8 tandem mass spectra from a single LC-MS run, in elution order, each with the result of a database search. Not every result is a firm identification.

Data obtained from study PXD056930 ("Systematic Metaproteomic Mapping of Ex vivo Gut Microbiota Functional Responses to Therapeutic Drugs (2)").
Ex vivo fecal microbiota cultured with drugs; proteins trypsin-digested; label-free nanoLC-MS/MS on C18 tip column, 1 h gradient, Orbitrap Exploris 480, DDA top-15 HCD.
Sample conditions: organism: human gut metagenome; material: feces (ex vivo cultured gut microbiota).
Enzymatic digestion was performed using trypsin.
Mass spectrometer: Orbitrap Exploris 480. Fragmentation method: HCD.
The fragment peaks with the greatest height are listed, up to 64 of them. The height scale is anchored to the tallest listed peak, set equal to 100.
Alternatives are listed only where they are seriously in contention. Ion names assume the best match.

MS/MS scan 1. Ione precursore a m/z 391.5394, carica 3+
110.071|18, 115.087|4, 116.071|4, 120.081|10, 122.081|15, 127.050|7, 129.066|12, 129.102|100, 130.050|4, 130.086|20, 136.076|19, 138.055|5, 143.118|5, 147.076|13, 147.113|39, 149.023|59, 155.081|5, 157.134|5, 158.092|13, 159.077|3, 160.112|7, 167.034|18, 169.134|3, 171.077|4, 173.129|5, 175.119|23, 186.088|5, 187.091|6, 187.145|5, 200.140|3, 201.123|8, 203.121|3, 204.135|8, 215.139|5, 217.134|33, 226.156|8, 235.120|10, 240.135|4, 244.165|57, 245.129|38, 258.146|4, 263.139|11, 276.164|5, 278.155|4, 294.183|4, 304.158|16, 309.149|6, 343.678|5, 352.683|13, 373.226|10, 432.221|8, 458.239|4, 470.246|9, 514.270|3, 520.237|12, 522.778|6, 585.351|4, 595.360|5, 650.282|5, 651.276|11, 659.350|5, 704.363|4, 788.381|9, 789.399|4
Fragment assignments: y1 +R 175.119, y2 +E 304.158, y3 +Q 432.221, y5 +NI 659.350, y6 +E 788.381, y9++ +GAK 522.778, b2 +GA 129.066, b3 +G 186.088, b6 +AKE 514.270, a3 158.092
Possible sequences:
1. GAGAKENIQER | 0.80
2. other | 0.20

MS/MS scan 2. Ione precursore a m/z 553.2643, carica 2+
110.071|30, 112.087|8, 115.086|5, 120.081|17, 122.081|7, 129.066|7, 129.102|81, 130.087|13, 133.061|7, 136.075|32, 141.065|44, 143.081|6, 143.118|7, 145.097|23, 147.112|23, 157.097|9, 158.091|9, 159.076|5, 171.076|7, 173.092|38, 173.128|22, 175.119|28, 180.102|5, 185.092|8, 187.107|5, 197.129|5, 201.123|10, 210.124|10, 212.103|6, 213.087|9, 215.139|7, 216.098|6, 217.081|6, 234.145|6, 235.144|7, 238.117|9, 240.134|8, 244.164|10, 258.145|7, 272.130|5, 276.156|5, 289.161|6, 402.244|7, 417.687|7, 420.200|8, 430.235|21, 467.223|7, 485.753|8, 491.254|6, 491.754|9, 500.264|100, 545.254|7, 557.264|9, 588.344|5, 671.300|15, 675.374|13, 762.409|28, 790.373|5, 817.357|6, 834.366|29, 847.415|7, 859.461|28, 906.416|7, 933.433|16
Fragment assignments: y1 +R 175.119, y2 +N 289.161, y3 +M 420.200, y4 +H 557.264, y5 +N 671.300, y6 +Y 834.366, y6++ 417.687, y7 +V 933.433, y7++ 467.223, b2 +TA 173.092, b7 817.357, y1-NH3 158.091, a2 145.097, a3 244.164, H immonium 110.071, R-NH3 immonium 112.087, Y immonium 136.075
Possible sequences:
1. TAVYNHMNR | 0.99
Explained intensity: 31%

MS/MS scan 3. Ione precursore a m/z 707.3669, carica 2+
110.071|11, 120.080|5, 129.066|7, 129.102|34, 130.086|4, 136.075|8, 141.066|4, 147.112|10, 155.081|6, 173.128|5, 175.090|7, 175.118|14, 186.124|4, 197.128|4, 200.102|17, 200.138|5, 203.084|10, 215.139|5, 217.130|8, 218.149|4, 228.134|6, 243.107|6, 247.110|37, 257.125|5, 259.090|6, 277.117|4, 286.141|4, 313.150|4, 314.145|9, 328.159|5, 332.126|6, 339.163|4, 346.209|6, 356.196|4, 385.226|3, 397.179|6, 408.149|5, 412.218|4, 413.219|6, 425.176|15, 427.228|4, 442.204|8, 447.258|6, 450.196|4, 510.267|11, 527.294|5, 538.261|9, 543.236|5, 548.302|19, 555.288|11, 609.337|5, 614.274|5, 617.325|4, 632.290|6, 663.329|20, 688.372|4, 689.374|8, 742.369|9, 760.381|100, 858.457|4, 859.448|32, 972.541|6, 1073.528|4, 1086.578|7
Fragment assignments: y1 +K 147.112, y2 +A 218.149, y4 +GA 346.209, y5 +T 447.258, y6 +T 548.302, y7 +N(+0.98) 663.329, y8 +P 760.381, y9 +V 859.448, y10 +I 972.541, y11 +N 1086.578, b2 +AG 129.066, b3 +A 200.102, b4 +Q 328.159, b5 +N 442.204, b6 +I 555.288, y1-H2O 129.102, y1-NH3 130.086, y2-H2O 200.138, y8-H2O 742.369, b5-NH3 425.176, b6-NH3 538.261, a6 527.294, internal VP 197.128, internal NI 228.134, internal QN 243.107, internal GAQ 257.125, internal AQN 314.145, internal AQNI 427.228, internal PN(+0.98)TTGA 543.236
Possible sequences:
1. AGAQNIVPN(+0.98)TTGAAK | 0.99
Explained intensity: 62%

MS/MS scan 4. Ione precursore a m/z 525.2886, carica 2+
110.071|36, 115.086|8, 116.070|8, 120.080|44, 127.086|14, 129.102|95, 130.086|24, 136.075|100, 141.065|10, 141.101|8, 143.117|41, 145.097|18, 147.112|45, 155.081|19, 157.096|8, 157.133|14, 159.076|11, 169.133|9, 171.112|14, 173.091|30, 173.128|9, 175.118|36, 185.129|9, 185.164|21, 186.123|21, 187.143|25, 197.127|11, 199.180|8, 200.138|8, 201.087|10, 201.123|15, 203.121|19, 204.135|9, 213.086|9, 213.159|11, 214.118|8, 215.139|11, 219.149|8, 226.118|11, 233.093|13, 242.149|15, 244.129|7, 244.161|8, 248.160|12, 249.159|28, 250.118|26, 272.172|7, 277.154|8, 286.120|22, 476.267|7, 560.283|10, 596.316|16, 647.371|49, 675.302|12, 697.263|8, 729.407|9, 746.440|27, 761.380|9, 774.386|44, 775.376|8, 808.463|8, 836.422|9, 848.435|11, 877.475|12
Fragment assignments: y1 +K 147.112, y2 +T 248.160, y7 647.371, y8 +V 746.440, y9 +M 877.475, b2 +AT 173.091, y1-H2O 129.102, y1-NH3 130.086, y8-NH3 729.407, b2-H2O 155.081, b3-H2O 286.120, a2 145.097, internal VGG 214.118
Possible sequences:
1. ATMVGGATLTK | 0.99
Explained intensity: 31%

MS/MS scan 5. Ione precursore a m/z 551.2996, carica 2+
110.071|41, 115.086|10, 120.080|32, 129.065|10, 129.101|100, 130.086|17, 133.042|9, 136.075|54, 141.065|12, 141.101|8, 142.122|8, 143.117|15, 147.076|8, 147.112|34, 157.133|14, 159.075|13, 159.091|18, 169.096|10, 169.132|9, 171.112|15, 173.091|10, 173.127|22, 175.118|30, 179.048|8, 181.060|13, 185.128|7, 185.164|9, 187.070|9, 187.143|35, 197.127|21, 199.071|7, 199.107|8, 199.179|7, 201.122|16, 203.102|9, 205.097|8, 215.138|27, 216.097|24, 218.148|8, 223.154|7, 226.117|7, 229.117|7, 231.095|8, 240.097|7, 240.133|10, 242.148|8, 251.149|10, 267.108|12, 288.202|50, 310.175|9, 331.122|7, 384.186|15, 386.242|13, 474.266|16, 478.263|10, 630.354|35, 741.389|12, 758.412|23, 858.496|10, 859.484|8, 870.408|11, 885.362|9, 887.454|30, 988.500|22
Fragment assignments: y1 +R 175.118, y2 +L 288.202, y4 +AD 474.266, y6 +GV 630.354, y7 +Q 758.412, y8 +E 887.454, y9 +T 988.500, b2 +IT 215.138, y7-NH3 741.389, b2-H2O 197.127, a2 187.143
Possible sequences:
1. ITEQGVADLR | 0.70
2. ITEQGVADIR | 0.25

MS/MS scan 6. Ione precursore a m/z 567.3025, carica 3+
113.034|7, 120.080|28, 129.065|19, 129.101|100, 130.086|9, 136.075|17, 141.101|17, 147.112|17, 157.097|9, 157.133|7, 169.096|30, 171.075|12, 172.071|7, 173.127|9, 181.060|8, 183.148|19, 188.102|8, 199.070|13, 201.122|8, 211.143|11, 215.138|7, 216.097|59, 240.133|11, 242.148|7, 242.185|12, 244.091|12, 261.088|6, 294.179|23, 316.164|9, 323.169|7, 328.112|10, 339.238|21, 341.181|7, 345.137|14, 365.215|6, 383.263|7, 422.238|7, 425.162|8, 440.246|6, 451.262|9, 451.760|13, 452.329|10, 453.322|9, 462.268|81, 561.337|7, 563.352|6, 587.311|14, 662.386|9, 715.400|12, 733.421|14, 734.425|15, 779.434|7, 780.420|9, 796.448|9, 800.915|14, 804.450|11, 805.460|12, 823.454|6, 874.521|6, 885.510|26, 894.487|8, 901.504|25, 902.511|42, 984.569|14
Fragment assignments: y5 587.311, y6 +K 715.400, y8 +GI 885.510, y9 +V 984.569, y15++ 800.915, b2 +VG 157.097, y2-H2O 201.122, a2 129.101, internal GDA 244.091, internal IKP 339.238, internal KPD 341.181, internal IVGI 383.263
Possible sequences:
1. VGDAMEIVGIKPDRLS | 0.80
2. other | 0.20

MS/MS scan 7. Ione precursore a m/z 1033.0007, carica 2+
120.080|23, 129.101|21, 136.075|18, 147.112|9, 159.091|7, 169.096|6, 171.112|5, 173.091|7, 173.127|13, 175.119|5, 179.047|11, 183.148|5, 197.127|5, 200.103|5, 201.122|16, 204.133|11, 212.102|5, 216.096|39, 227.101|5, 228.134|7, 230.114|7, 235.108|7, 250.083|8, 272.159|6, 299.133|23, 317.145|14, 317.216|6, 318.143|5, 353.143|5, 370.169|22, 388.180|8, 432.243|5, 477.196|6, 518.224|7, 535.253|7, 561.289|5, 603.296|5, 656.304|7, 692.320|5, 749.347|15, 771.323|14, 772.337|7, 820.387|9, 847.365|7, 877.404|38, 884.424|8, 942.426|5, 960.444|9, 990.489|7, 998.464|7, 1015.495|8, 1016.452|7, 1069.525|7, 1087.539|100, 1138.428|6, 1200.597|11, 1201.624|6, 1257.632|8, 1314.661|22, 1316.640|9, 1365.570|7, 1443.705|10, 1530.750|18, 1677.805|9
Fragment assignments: none
Possible sequences: no reliable match

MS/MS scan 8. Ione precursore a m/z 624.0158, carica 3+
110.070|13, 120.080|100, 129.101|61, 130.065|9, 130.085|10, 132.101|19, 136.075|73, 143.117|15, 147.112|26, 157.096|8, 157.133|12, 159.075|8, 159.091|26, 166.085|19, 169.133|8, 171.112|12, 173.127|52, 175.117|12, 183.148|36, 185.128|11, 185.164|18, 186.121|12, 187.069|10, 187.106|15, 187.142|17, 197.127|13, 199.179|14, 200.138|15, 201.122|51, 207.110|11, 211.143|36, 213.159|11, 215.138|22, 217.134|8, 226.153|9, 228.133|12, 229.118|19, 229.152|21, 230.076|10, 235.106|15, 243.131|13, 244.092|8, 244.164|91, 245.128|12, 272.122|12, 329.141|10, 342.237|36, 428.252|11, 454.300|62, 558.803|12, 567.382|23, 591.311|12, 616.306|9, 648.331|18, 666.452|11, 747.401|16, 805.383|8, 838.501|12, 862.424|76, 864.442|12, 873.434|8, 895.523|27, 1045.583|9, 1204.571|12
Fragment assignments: none
Possible sequences: not identified